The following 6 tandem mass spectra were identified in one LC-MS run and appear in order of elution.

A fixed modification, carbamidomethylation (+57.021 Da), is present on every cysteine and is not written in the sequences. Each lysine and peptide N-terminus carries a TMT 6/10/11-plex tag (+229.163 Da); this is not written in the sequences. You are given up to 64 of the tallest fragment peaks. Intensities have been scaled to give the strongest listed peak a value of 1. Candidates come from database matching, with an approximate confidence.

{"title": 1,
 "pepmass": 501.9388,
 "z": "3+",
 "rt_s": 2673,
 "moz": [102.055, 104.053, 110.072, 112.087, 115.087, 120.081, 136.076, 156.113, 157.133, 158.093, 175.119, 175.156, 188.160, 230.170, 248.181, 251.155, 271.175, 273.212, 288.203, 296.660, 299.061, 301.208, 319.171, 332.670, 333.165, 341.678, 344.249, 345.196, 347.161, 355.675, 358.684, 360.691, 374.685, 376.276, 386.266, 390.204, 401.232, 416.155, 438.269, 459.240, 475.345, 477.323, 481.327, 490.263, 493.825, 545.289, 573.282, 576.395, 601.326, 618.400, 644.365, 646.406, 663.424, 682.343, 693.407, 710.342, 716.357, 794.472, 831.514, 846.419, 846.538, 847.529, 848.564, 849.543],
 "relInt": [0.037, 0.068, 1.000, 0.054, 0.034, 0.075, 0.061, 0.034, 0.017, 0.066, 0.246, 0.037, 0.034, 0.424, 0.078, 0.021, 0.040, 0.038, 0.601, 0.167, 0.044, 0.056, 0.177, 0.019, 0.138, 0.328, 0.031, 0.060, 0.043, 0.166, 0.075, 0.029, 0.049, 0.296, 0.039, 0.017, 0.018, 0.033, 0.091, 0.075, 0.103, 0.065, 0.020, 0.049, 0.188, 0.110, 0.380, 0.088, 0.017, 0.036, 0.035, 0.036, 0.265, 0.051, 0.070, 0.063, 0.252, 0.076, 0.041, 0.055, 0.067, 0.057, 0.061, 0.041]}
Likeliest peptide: DNNHMSTVK
Conf.: 99%
Mods: only the fixed ones
Molecular formula: C57[13C]8H108N16[15N]2O20S
Theoretical neutral mass: 1502.7917 Da
Matched intensity: 46%
Peak labels: 376.276 y1, 475.345 y2, 576.395 y3, 663.424 y4, 794.472 y5, 345.196 b1, 459.240 b2, 573.282 b3, 710.342 b4, 355.675 b4++, 347.161 b4-NH3++, 545.289 a3, 682.343 a4, 104.053 M immonium, 110.072 H immonium, 230.170 whole tag

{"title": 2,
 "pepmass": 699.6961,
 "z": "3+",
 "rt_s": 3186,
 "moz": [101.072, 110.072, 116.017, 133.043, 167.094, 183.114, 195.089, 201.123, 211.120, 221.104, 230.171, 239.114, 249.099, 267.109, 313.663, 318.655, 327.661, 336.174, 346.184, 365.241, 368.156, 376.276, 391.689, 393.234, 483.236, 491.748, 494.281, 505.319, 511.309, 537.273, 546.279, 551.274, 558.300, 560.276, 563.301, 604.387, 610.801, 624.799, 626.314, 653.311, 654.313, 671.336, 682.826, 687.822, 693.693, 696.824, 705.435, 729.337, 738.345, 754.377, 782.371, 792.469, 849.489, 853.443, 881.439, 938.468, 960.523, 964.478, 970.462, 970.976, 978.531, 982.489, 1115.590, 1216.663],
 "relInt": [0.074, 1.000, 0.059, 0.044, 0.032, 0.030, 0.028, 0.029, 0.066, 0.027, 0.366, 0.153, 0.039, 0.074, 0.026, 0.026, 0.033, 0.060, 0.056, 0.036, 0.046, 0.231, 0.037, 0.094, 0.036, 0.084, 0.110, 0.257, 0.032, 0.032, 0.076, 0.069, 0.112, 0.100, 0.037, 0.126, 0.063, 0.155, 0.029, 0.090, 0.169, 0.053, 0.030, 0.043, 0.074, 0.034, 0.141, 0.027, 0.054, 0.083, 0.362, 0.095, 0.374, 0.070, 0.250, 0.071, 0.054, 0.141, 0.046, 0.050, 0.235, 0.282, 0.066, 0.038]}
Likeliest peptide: YTCQVTHEGSTVEK
Conf.: 99%
Mods: only the fixed ones
Molecular formula: C84[13C]8H147N21[15N]2O30S
Theoretical neutral mass: 2096.0614 Da
Matched intensity: 85%
Peak labels: 376.276 y1, 505.319 y2, 604.387 y3, 705.435 y4, 792.469 y5, 849.489 y6, 978.531 y7, 1115.590 y8, 558.300 y8++, 393.234 b1, 494.281 b2, 654.313 b3, 782.371 b4, 881.439 b5, 982.489 b6, 560.276 b7++, 624.799 b8++, 653.311 b9++, 696.824 b10++, 960.523 y7-H2O, 964.478 b6-H2O, 551.274 b7-H2O++, 687.822 b10-H2O++, 738.345 b11-H2O++, 365.241 a1, 626.314 a3, 754.377 a4, 853.443 a5, 693.693 precursor-H2O+++, 183.114 internal VT-H2O, 201.123 internal VT, 211.120 internal TH-CO, 221.104 internal TH-H2O, 239.114 internal TH, 249.099 internal HE-H2O, 267.109 internal HE, 368.156 internal THE, 101.072 Q immonium, 110.072 H immonium, 133.043 C(cam) immonium, 230.171 whole tag

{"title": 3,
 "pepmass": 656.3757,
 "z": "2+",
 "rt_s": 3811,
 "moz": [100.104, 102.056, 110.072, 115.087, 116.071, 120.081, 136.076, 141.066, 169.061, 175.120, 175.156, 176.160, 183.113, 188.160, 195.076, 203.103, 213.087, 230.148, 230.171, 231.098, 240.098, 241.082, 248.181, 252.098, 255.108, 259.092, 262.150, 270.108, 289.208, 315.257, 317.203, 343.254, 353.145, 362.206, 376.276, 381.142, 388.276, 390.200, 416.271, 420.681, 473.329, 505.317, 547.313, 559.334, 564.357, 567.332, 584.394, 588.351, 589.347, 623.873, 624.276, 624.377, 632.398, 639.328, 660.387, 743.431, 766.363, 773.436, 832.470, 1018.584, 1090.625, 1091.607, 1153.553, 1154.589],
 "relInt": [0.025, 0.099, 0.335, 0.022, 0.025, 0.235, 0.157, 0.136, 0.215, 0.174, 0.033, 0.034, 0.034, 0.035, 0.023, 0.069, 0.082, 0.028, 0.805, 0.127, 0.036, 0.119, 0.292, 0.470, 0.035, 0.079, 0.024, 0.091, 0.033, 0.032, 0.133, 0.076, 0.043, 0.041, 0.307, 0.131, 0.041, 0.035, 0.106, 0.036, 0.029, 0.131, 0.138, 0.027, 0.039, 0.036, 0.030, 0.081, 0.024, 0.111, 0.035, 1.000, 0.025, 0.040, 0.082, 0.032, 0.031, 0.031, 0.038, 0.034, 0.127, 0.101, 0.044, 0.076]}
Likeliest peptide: SVMLM[Oxidation]EK
Conf.: 90%
Mods: oxidation on M5
Molecular formula: C51[13C]8H104N10[15N]2O16S2
Theoretical neutral mass: 1310.7344 Da
Matched intensity: 42%
Peak labels: 376.276 y1, 505.317 y2, 317.203 b1, 416.271 b2, 547.313 b3, 660.387 b4, 588.351 y3-CH4SO, 743.431 b5-CH4SO, 289.208 a1, 388.276 a2, 632.398 a4, 624.377 precursor-CH4SO++, 102.056 E immonium, 230.171 whole tag

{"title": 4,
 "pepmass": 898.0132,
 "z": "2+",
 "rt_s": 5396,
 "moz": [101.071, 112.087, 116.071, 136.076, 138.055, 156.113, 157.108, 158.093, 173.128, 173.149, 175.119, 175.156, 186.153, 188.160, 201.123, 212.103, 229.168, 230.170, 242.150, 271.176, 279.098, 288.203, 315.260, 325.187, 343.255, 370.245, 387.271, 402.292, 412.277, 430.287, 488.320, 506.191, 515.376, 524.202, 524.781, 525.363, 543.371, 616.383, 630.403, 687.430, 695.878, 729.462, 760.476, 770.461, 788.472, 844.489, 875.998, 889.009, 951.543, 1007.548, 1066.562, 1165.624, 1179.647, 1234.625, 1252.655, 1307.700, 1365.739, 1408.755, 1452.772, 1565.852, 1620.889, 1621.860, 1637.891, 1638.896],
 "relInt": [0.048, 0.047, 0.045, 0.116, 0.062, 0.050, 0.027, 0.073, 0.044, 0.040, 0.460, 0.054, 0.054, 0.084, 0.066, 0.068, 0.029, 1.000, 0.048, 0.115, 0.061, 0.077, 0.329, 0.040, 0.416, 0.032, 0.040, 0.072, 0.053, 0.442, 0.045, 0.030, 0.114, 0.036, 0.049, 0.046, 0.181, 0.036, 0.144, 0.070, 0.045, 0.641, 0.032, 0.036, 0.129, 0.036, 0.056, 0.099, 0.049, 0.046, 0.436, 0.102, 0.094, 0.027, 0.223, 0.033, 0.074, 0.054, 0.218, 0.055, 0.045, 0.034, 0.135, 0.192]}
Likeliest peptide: LSISGTYDLQTVLR
Conf.: 99%
Mods: only the fixed ones
Molecular formula: C77[13C]4H136N19[15N]O25
Theoretical neutral mass: 1794.0090 Da
Matched intensity: 84%
Peak labels: 175.119 y1, 288.203 y2, 387.271 y3, 488.320 y4, 616.383 y5, 729.462 y6, 844.489 y7, 1007.548 y8, 1165.624 y10, 1252.655 y11, 1365.739 y12, 1452.772 y13, 343.255 b1, 430.287 b2, 543.371 b3, 630.403 b4, 687.430 b5, 788.472 b6, 951.543 b7, 1066.562 b8, 1179.647 b9, 1307.700 b10, 1408.755 b11, 157.108 y1-H2O, 158.093 y1-NH3, 271.176 y2-NH3, 370.245 y3-NH3, 412.277 b2-H2O, 525.363 b3-H2O, 770.461 b6-H2O, 315.260 a1, 402.292 a2, 515.376 a3, 760.476 a6, 889.009 precursor-H2O++, 173.128 internal SI-CO, 201.123 internal SI, 242.150 internal LQ, 279.098 internal YD, 101.071 Q immonium, 112.087 R-NH3 immonium, 136.076 Y immonium, 230.170 whole tag

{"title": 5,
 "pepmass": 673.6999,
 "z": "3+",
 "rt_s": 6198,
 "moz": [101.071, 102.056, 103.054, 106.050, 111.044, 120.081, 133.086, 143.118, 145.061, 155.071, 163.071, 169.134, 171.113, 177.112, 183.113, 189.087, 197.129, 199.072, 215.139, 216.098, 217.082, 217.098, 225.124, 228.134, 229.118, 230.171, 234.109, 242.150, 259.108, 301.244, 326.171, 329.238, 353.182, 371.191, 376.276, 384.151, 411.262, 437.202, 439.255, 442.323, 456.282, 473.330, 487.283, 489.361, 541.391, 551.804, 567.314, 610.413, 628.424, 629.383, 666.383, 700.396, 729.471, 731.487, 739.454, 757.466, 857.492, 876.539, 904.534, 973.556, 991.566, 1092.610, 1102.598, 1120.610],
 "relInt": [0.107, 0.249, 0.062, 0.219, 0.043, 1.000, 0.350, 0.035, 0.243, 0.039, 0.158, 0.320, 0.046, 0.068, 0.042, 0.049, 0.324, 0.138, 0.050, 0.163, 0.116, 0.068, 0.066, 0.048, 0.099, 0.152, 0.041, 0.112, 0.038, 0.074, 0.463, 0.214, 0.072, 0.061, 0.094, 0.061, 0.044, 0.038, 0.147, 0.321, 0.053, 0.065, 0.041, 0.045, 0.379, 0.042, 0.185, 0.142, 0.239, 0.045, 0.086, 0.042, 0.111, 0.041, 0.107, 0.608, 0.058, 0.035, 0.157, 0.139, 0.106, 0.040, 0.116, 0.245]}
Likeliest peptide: VLVSEFSEPVELQVAGS
Conf.: 99%
Mods: only the fixed ones
Molecular formula: C88[13C]4H148N19[15N]O30
Theoretical neutral mass: 2018.0775 Da
Matched intensity: 84%
Peak labels: 106.050 y1, 163.071 y2, 234.109 y3, 329.238 b1, 442.323 b2, 541.391 b3, 628.424 b4, 757.466 b5, 904.534 b6, 991.566 b7, 1120.610 b8, 145.061 y2-H2O, 216.098 y3-H2O, 610.413 b4-H2O, 739.454 b5-H2O, 973.556 b7-H2O, 1102.598 b8-H2O, 301.244 a1, 729.471 a5, 876.539 a6, 1092.610 a8, 143.118 internal VA-CO, 169.134 internal PV-CO, 171.113 internal VA, 189.087 internal SE-CO, 197.129 internal PV, 199.072 internal SE-H2O, 217.082 internal SE, 228.134 internal QV, 229.118 internal VE, 242.150 internal LQ, 326.171 internal EPV, 353.182 internal ELQ-H2O, 371.191 internal ELQ, 439.255 internal PVEL, 567.314 internal PVELQ, 666.383 internal PVELQV, 101.071 Q immonium, 102.056 E immonium, 120.081 F immonium, 230.171 whole tag

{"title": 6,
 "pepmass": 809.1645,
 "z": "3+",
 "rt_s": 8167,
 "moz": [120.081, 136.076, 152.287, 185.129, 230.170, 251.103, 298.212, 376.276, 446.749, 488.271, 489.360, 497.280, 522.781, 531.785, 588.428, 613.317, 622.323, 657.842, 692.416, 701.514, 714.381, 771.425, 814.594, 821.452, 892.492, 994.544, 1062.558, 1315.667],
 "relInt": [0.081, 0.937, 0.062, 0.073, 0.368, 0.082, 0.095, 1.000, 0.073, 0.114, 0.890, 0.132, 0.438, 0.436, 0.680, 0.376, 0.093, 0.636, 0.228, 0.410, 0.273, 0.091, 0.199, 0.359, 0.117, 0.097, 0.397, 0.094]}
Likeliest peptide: LYSVEATSYALLALLVLK
Conf.: 90%
Mods: only the fixed ones
Molecular formula: C110[13C]8H195N21[15N]2O30
Theoretical neutral mass: 2424.4649 Da
Matched intensity: 66%
Peak labels: 376.276 y1, 489.360 y2, 588.428 y3, 701.514 y4, 814.594 y5, 692.416 b4, 821.452 b5, 892.492 b6, 1062.558 b8-H2O, 185.129 internal AL, 251.103 internal YS, 298.212 internal ALL, 136.076 Y immonium, 230.170 whole tag

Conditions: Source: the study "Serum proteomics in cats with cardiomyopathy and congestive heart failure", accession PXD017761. Sample from Felis catus. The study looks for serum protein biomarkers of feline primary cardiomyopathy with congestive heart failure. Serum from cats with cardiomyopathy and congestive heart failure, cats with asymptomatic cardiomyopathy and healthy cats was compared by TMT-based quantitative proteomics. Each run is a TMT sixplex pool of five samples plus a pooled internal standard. Experimental condition: material: serum. Digest: trypsin. Analysis was carried out on Q Exactive.